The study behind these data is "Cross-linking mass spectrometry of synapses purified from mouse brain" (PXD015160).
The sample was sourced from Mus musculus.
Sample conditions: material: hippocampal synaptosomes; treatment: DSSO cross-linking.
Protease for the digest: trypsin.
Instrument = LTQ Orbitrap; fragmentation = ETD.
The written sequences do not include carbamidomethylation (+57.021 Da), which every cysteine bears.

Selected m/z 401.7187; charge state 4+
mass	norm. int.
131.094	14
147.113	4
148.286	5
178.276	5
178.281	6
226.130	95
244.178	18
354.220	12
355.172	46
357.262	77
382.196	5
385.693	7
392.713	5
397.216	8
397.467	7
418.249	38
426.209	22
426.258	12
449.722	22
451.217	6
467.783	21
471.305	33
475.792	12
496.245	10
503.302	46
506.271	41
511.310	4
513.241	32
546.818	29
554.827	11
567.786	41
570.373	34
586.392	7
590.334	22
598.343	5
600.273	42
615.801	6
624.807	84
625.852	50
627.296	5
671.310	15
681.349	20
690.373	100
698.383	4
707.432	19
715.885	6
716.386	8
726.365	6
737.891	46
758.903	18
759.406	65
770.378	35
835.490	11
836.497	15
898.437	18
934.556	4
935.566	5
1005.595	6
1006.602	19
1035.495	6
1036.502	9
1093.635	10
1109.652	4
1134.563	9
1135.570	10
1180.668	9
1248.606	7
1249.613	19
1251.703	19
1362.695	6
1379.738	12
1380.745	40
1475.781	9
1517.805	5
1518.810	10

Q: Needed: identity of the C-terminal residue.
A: Lysine, symbol K.

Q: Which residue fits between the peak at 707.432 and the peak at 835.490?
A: Between the peaks lies a gap of 128.058, matching glutamine (Q), for which the residue mass is 128.059.

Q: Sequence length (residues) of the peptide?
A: Its length is 15 residues.

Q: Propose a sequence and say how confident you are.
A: AHEASSAVQHVNLLK
Estimated probability: 0.99
Also possible: none

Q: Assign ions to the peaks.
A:
690.373 z13^2
226.130 c2
624.807 c12^2
357.262 z3
625.852 z12^2
355.172 c3
737.891 c14^2
503.302 z9^2
600.273 c6
567.786 c11^2
506.271 z14^3
1380.745 z13+H
418.249 z7^2
770.378 c8
570.373 z5
471.305 z4
513.241 c5
546.818 z10^2
426.209 c4
449.722 c9^2
590.334 z11^2
467.783 z8^2
681.349 c13^2
1251.703 z12+H
1006.602 z9+H
707.432 z6
758.903 z14^2
898.437 c9
244.178 z2
671.310 c7
836.497 z7+H
131.094 z1
1379.738 z13
354.220 z6^2
835.490 z7
1135.570 c11 iso1
1093.635 z10+H
1180.668 z11+H
1134.563 c11
385.693 c8^2
1248.606 c12
586.392 y5
1005.595 z9
1035.495 c10
935.566 z8+H
1517.805 z14+H
147.113 y1
934.556 z8

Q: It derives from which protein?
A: TNF receptor-associated factor 3 (Traf3, Q60803), residues 249 to 263.